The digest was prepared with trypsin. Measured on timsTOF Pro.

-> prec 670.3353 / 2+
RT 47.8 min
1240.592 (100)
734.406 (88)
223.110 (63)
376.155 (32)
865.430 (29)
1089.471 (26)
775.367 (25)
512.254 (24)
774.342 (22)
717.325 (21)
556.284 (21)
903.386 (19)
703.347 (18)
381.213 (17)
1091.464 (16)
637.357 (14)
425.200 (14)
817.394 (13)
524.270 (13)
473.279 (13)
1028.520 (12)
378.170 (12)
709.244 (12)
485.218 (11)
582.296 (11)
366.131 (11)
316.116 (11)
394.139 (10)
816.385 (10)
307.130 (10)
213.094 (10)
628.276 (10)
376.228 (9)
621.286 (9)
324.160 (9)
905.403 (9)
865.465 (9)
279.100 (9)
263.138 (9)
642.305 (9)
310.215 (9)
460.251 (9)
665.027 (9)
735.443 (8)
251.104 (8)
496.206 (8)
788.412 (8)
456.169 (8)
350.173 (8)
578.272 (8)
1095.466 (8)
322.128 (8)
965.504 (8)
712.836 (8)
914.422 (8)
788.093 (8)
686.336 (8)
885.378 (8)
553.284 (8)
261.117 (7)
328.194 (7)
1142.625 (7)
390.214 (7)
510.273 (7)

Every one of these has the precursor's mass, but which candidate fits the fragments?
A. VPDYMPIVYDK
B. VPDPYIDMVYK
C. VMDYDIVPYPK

Answer A: VPDYMPIVYDK. b and y ions matched: 8 for A, 2 for B and 1 for C.

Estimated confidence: 99%
Ions assigned: 425.200 = y3, 473.279 = int(PIVY), 524.270 = y4, 637.357 = y5, 717.325 = int(PDYMPI), 734.406 = y6, 816.385 = b7, 865.465 = y7, 1028.520 = y8, 1240.592 = y10